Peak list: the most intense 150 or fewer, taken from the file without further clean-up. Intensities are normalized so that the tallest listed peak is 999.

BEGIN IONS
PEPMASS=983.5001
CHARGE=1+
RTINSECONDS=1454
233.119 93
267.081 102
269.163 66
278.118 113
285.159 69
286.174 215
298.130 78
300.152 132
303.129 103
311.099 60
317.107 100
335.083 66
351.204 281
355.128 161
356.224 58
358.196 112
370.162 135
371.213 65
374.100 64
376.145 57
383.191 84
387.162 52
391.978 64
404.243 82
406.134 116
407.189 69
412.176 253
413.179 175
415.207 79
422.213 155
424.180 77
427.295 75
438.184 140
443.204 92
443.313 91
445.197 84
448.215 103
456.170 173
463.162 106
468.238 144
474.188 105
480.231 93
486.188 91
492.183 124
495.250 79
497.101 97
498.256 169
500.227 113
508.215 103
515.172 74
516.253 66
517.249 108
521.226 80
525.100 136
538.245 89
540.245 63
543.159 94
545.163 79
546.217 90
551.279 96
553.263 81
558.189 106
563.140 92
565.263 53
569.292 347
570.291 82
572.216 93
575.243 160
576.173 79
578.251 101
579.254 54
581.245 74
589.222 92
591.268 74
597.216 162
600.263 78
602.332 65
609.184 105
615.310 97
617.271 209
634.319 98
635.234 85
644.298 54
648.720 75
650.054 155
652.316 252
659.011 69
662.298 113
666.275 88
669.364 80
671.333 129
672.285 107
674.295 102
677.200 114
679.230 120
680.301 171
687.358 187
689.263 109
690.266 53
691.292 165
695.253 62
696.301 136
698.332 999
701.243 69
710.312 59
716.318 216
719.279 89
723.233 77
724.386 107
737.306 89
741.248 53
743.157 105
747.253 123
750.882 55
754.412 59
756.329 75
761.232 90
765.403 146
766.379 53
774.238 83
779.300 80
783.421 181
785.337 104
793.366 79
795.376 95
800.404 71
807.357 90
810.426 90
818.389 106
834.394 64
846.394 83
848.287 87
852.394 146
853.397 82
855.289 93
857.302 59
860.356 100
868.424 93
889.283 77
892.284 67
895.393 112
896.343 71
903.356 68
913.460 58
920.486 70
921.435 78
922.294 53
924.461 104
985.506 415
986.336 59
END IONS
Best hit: AEPAVTEPGL, probability 99%
Theoretical neutral mass: 982.4971 Da; Cleavages seen: 8 of 9; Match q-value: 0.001; From protein: DNA methyltransferase 1-associated protein 1 (DMAP1, Q9NPF5); Protein positions: 419-428
Peak annotations: 698.332 [b7], 569.292 [b6], 286.174 [y3], 783.421 [y8], 680.301 [b7-H2O], 498.256 [y5-H2O], 765.403 [y8-H2O], 852.394 [b9], 468.238 [b5], 615.310 [y6], 551.279 [b6-H2O], 795.376 [b8], 570.291 [b6 isotope], 853.397 [b9 isotope], 415.207 [y4], 298.130 [b3], 516.253 [y5], 834.394 [b9-H2O]

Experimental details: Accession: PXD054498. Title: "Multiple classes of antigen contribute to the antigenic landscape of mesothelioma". The sample is from Homo sapiens. The sample: material: pleural effusion cells; clinical group: epithelioid malignant pleural mesothelioma; extract: HLA class I peptides (W6/32 immunoprecipitation). Which protease was used? None; the peptides were measured undigested. Data acquired on Bruker Daltonics timsTOF series.